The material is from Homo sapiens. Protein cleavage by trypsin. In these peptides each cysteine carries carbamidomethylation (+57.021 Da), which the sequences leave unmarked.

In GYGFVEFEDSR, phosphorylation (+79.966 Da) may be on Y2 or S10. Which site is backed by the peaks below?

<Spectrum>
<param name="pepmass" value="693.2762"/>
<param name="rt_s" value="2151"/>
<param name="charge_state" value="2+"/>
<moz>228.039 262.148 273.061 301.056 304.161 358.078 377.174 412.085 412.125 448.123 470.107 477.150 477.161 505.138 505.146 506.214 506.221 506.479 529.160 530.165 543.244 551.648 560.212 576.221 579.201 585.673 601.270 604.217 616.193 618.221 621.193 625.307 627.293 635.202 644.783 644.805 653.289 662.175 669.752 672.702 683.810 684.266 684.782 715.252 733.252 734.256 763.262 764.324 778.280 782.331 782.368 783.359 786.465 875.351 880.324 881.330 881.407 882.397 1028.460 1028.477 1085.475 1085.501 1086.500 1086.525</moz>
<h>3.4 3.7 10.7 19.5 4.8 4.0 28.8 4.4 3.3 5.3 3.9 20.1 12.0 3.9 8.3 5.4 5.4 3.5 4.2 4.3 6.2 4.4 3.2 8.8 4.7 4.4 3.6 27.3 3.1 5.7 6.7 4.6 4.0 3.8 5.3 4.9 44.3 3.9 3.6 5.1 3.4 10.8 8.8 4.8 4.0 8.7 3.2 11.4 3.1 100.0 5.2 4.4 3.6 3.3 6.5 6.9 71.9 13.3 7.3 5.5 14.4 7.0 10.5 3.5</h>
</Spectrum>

ion(s): y3 at 377.174, y6 at 782.331 and y7 at 881.407 | fits: Y2 | does not fit: S10. Modified at Y2: GY(+79.97)GFVEFEDSR.

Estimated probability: 99%
Peaks accounted for: 262.148 [y2] | 273.061 [a2] | 301.056 [b2] | 358.078 [b3] | 377.174 [y3] | 448.123 [internal Y(+79.97)GF] | 477.150 [a4] | 505.146 [b4] | 506.221 [y4] | 543.244 [y9^2] | 576.221 [a5] | 604.217 [b5] | 653.289 [y5] | 684.266 [parent-H2O^2] | 715.252 [b6-H2O] | 733.252 [b6] | 764.324 [y6-H2O] | 782.331 [y6] | 880.324 [b7] | 881.330 [b7 13C] | 881.407 [y7] | 1028.477 [y8] | 1085.501 [y9]